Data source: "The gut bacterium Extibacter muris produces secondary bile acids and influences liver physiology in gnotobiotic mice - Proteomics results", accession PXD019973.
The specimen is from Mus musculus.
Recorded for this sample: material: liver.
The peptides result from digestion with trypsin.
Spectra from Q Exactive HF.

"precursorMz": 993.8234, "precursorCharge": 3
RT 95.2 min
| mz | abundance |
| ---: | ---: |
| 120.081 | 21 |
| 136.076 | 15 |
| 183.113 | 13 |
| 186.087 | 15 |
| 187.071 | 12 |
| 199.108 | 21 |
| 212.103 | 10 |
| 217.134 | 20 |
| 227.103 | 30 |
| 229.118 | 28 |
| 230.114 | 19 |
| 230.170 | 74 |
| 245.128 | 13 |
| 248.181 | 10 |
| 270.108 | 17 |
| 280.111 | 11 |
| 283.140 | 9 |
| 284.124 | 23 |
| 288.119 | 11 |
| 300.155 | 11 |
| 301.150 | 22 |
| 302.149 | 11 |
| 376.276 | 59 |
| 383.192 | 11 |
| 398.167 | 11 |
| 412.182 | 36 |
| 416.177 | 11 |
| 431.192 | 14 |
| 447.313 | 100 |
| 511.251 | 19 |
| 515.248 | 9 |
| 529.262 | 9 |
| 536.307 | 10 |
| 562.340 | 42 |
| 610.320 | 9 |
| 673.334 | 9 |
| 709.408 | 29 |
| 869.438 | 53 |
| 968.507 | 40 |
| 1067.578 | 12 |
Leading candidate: IDATQVEVNPFGETPEGQVVC[+57.0215]FDAK[+229.1629] (confidence 0.90)
Modifications: carbamidomethylation on C21 and a TMT 6/10/11-plex tag on K25
Monoisotopic mass: 2978.4534 Da
Error: -1.7 ppm
Share of listed intensity explained: 90%
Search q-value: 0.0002
Protein match: Succinate--CoA ligase [GDP-forming] subunit beta, mitochondrial (Suclg2, Q9Z2I8)
Taxon: Mus musculus
Neutral mass: 2978.448 Da
Order not shown by the fragments: I1-D2, T4-Q5, V6-Q18
Matched peaks:
imm. F: 120.081
internal GQ: 186.087
internal DA: 187.071
internal TP: 199.108
internal NP: 212.103
internal PF-CO: 217.134
internal PE: 227.103
b2: 229.118
internal TQ: 230.114
whole tag: 230.170
internal PF: 245.128
internal DAT-H2O: 270.108
internal ATQ-H2O: 283.140
internal PEG: 284.124
internal DAT: 288.119
b3: 300.155
internal ATQ: 301.150
internal PFG: 302.149
y1: 376.276
b4-H2O: 383.192
internal PEGQ: 412.182
internal DATQ: 416.177
internal PFGE: 431.192
y2: 447.313
b5-H2O: 511.251
b5: 529.262
y3: 562.340
b6-H2O: 610.320
y4: 709.408
y5: 869.438
y6: 968.507
y7: 1067.578